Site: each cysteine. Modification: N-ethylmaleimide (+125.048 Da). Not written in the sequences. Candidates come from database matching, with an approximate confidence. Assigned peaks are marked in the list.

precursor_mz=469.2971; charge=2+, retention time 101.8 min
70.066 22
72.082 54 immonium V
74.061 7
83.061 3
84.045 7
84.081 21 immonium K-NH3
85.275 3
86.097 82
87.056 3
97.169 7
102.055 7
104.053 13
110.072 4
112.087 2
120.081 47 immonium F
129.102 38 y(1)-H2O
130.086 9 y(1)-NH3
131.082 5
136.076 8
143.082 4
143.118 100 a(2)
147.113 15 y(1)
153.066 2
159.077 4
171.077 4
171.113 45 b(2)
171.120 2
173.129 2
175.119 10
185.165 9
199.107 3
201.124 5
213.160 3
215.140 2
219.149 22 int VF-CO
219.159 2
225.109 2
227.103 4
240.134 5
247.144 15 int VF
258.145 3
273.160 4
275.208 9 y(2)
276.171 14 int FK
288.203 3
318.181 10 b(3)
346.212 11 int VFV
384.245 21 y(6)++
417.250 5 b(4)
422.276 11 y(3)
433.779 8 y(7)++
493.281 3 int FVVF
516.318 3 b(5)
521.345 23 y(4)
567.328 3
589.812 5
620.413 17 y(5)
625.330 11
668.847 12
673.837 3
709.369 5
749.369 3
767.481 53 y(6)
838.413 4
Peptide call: AVFVVFKK [99%]
PTMs: none
Theoretical neutral mass: 936.5797 Da
Precursor error: -0.0 ppm
Matched intensity: 65%
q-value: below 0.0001
Measured neutral mass: 936.580 Da

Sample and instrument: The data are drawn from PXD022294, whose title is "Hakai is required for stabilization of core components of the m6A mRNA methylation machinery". Biological source: Drosophila melanogaster. Recorded for this sample: strain: S2R+; material: cells; genotype: control knockdown (lacZ dsRNA). The peptides result from digestion with trypsin. Spectra were recorded on Q Exactive Plus using HCD fragmentation.